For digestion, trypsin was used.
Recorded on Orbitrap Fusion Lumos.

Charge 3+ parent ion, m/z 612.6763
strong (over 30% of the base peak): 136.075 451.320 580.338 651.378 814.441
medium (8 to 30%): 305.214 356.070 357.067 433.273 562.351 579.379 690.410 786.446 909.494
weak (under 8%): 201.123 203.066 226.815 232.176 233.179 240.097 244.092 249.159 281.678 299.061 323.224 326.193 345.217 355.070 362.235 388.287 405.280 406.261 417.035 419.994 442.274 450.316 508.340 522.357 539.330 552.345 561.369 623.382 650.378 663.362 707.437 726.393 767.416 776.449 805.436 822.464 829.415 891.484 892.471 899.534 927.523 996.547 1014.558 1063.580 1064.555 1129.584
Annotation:
451.320: y1 +K[+304.2071]
579.379: y2 +Q
707.437: y3 +Q
822.464: y4 +D
909.494: y5 +S
362.235: b1 +[+304.2071]-G
433.273: b2 +A
580.338: b3 +F
651.378: b4 +A
814.441: b5 +Y
927.523: b6 +I
1014.558: b7 +S
1129.584: b8 +D
561.369: y2-H2O
562.351: y2-NH3
281.678: y2-NH3 2+
690.410: y3-NH3
805.436: y4-NH3
891.484: y5-H2O
892.471: y5-NH3
996.547: b7-H2O
405.280: a2
552.345: a3
623.382: a4
786.446: a5
899.534: a6
201.123: internal IS
203.066: internal SD
244.092: internal DQ
136.075: Y immonium
305.214: tag ion
First choice: [+304.2071]-GAFAYISDQQK[+304.2071], firm
Modified residues: a TMTpro tag on the N-terminus and a TMTpro tag on K11
Calculated monoisotopic mass: 1835.0074 Da
Share of listed intensity explained: 83%
Measured neutral mass: 1835.007 Da
Stretches of unproven order: none